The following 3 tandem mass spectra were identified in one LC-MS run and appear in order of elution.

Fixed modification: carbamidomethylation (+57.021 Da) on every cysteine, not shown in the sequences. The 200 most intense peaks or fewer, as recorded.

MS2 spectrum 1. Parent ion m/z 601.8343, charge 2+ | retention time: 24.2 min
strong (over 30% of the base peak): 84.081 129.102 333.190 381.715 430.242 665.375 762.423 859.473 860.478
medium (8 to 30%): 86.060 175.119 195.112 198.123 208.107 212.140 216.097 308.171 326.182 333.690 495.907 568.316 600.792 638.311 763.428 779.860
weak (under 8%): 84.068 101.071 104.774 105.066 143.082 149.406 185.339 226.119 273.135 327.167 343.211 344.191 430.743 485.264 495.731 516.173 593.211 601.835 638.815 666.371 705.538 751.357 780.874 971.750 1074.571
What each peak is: 175.12 is y1 +R; 343.21 is y3 +PA; 568.32 is y5 +PQ; 665.38 is y6 +P; 333.19 is y6++; 762.42 is y7 +P; 381.72 is y7++; 859.47 is y8 +P; 430.24 is y8++; 1074.57 is y10 +SQ; 344.19 is b3 +KSQ; 198.12 is b2-H2O; 326.18 is b3-H2O; 327.17 is b3-NH3; 601.84 is precursor++; 195.11 is int(PP); 216.10 is int(SQ); 226.12 is int(QP); 84.08 is Imm-K-NH3; 101.07 is Imm-Q; 333.69 is y6++ iso1; 430.74 is y8++ iso1; 763.43 is y7 iso1; 860.48 is y8 iso1
Assignment: KSQPPPPQPAR
Chance of being right: 99%
Not ruled out: none close
Calculated monoisotopic mass: 1201.6568 Da
Error: -2.2 ppm
Bond coverage: 7 of 10

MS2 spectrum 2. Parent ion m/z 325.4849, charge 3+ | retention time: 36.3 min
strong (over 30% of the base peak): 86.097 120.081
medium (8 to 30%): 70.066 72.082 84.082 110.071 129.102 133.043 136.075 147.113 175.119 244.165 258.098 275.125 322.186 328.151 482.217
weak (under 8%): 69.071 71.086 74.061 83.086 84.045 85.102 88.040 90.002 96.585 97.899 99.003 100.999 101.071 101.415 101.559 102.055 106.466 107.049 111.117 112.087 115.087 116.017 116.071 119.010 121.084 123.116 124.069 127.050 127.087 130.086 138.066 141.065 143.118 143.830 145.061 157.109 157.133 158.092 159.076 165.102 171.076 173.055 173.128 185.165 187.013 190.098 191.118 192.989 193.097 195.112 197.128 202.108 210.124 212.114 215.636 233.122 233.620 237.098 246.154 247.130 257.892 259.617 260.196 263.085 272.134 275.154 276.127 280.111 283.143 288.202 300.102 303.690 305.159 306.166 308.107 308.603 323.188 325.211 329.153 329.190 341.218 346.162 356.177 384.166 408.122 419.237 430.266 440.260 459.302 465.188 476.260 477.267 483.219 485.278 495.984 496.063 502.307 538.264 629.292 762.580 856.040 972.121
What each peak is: 175.12 is y1 +R; 322.19 is y2 +F; 482.22 is y3 +C; 629.29 is y4 +F; 275.13 is b2 +HH; 138.07 is b2++; 346.16 is b3 +A; 157.11 is y1-H2O; 158.09 is y1-NH3; 305.16 is y2-NH3; 465.19 is y3-NH3; 328.15 is b3-H2O; 247.13 is a2; 280.11 is int(FC-CO); 308.11 is int(FC); 110.07 is Imm-H; 112.09 is Imm-R-NH3; 120.08 is Imm-F; 133.04 is Imm-C(cam); 121.08 is Imm-F iso1; 276.13 is b2 iso1; 306.17 is y2-NH3 iso1; 323.19 is y2 iso1; 329.15 is b3-H2O iso1; 483.22 is y3 iso1
Assignment: HHAFCFR
Chance of being right: 99%
Not ruled out: none close
Calculated monoisotopic mass: 973.4341 Da
Error: -1.2 ppm
Bond coverage: 5 of 6

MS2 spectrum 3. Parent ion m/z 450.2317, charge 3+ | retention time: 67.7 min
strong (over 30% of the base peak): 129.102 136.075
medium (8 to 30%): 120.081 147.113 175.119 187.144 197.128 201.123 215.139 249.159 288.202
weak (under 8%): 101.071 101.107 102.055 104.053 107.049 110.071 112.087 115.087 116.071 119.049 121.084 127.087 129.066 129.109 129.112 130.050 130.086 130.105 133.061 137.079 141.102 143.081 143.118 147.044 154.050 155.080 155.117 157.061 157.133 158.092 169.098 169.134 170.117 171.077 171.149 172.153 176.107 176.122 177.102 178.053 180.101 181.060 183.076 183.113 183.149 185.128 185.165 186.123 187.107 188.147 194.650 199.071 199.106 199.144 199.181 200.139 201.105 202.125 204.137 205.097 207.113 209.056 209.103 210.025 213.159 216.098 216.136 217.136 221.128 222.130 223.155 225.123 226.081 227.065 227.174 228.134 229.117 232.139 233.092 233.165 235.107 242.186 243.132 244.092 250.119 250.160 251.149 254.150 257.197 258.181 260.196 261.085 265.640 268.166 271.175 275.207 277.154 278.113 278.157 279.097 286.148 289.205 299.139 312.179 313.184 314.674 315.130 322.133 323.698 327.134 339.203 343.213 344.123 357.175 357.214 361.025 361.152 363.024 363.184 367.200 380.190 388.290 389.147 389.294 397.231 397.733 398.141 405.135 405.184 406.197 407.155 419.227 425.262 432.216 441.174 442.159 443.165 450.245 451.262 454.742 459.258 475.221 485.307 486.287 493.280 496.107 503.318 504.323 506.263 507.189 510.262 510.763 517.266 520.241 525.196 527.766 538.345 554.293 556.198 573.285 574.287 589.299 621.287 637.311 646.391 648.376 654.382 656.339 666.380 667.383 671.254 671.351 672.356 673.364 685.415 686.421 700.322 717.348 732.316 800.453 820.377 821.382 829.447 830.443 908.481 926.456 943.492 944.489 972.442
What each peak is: 147.11 is y1 +K; 275.21 is y2 +K; 388.29 is y3 +L; 194.65 is y3++; 503.32 is y4 +D; 666.38 is y5 +Y; 829.45 is y6 +Y; 943.49 is y7 +N; 277.15 is b2 +YL; 406.20 is b3 +E; 520.24 is b4 +N; 129.10 is y1-H2O; 130.09 is y1-NH3; 257.20 is y2-H2O; 258.18 is y2-NH3; 485.31 is y4-H2O; 486.29 is y4-NH3; 648.38 is y5-H2O; 926.46 is y7-NH3; 527.77 is y8-H2O++; 249.16 is a2; 357.18 is int(LEN); 357.21 is int(DLK); 389.15 is int(ENY-H2O); 407.16 is int(ENY); 441.17 is int(NYY); 442.16 is int(YYD); 101.11 is Imm-K; 102.06 is Imm-E; 136.08 is Imm-Y; 137.08 is Imm-Y iso1; 250.16 is a2 iso1; 278.16 is b2 iso1; 389.29 is y3 iso1; 443.17 is int(YYD) iso1; 504.32 is y4 iso1; 667.38 is y5 iso1; 830.44 is y6 iso1; 944.49 is y7 iso1
Assignment: YLENYYDLKK
Chance of being right: 99%
Not ruled out: none close
Calculated monoisotopic mass: 1347.6711 Da
Error: +1.6 ppm
Bond coverage: 8 of 9

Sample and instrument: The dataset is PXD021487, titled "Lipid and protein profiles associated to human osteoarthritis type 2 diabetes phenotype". Sample organism: Homo sapiens. Human articular cartilage from osteoarthritis patients with or without type 2 diabetes was profiled to find protein (and lipid) differences linked to the metabolic osteoarthritis/diabetes phenotype. The proteomic part uses label-free shotgun LC-MS/MS of cartilage digests. Cartilage proteins digested with trypsin; peptides trapped and separated on a PepMap C18 nano column (180 min acetonitrile gradient), Q Exactive positive mode DDA top-10; label-free quantification in Proteome Discoverer 2.2. Sample conditions: material: cartilage tissue; clinical group: osteoarthritis; extract: tryptic peptide digest. The proteins had been digested by trypsin. Acquired on Q Exactive with HCD.